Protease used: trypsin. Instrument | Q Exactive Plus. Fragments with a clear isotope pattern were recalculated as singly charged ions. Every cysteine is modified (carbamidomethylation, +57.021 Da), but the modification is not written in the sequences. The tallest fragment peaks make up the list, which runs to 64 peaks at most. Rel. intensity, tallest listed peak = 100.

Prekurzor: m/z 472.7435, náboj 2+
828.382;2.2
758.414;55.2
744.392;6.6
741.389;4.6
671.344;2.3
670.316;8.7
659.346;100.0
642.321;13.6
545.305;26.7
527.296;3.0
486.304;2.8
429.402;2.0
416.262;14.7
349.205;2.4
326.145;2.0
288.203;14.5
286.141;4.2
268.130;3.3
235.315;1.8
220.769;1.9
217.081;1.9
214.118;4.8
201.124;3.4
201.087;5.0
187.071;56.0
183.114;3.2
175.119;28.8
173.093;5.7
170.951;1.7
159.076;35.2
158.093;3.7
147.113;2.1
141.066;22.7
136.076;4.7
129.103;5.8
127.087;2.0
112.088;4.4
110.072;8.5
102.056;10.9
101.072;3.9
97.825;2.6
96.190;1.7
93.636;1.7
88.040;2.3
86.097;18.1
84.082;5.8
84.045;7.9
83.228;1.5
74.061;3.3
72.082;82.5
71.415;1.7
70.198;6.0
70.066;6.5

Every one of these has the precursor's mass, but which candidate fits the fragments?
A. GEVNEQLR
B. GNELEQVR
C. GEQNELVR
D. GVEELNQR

A, GEVNEQLR. The matched b and y ions number 8 for A, 1 for B, 3 for C and 4 for D.

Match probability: 99%
Assigned peaks: y5+ = 659.346 | V immonium = 72.082 | b2+ = 187.071 | y6+ = 758.414 | a2+ = 159.076 | y1+ = 175.119 | y4+ = 545.305 | L/I immonium = 86.097 | y3+ = 416.262 | y2+ = 288.203 | y5-NH3+ = 642.321 | E immonium = 102.056 | E-H2O immonium = 84.045 | internal VN = 214.118 | y6-NH3+ = 741.389 | R-NH3 immonium = 112.088 | b3+ = 286.141 | Q immonium = 101.072 | y1-NH3+ = 158.093 | b3-H2O+ = 268.130 | y4-H2O+ = 527.296